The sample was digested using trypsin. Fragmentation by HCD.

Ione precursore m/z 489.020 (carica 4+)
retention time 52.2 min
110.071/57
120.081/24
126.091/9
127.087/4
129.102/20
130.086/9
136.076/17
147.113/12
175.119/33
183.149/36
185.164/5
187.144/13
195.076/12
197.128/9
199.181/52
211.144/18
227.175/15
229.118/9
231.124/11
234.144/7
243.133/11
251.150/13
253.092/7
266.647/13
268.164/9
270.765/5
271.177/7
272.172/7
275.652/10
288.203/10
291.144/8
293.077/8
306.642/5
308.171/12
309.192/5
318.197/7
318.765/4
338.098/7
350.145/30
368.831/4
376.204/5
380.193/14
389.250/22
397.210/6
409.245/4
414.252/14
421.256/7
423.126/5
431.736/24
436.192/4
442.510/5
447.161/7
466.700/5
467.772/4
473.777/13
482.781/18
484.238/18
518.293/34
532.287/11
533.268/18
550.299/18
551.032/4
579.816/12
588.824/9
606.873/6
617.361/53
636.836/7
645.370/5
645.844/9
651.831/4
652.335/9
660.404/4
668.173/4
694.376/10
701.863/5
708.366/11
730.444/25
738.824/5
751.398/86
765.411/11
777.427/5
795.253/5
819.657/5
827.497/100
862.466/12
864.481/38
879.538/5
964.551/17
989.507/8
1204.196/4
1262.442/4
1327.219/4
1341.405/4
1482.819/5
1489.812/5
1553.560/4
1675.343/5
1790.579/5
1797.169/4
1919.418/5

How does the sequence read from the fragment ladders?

Neutral precursor mass: 1952.051 Da, from m/z 489.020 at charge 4+.

Stepping through the y ions from the C-terminus, beginning from water plus a proton (19.018):
y1 175.119: +156.101 = R
y2 288.203: +113.084 = L/I
y3 389.250: +101.047 = T
y4 518.293: +129.043 = E
y5 617.361: +99.068 = V
y6 730.444: +113.083 = L/I
y7 827.497: +97.053 = P
y8 964.551: +137.054 = H
Last y -> MH+ (whole peptide): 988.51 = an unread stretch

b-ion series, N-terminus onward, starting at 1.007 (a proton):
b? 308.171: +307.164 = an unread stretch
b? 421.256: +113.085 = L/I
b? 550.299: +129.043 = E
b? 777.427: +227.128 = a gap, perhaps A + R, or L/I + N, or Q + V
b? 989.507: +212.080 = a gap, perhaps D + P

Together the steps give [307.164 Da]LE[227.128 Da][212.080 Da]HPLVETLR, with each open stretch written as its mass. I and L are not distinguished.

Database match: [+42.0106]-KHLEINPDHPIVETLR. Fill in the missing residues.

307.164: [+42.0106]-KH, 307.164 by calculation
227.128: IN, 227.127 by calculation
212.080: PD, 212.080 by calculation
Calculated mass 1952.048 Da; observed 1952.051 Da.

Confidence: almost certain
Peaks accounted for: 175.119 -> y1; 288.203 -> y2; 389.250 -> y3; 518.293 -> y4; 617.361 -> y5; 730.444 -> y6; 827.497 -> y7; 414.252 -> y7++; 964.551 -> y8; 482.781 -> y8++; 588.824 -> y10++; 645.844 -> y11++; 308.171 -> b2; 421.256 -> b3; 550.299 -> b4; 275.652 -> b4++; 777.427 -> b6; 989.507 -> b8; 271.177 -> y2-NH3; 473.777 -> y8-H2O++; 579.816 -> y10-H2O++; 636.836 -> y11-H2O++; 291.144 -> b2-NH3; 532.287 -> b4-H2O; 533.268 -> b4-NH3; 266.647 -> b4-H2O++; 645.370 -> b5-H2O; 183.149 -> internal-PI-CO; 211.144 -> internal-PI; 229.118 -> internal-VE; 243.133 -> internal-LE; 251.150 -> internal-HL; 253.092 -> internal-DH; 350.145 -> internal-PDH; 380.193 -> internal-HLE; 110.071 -> imm(H)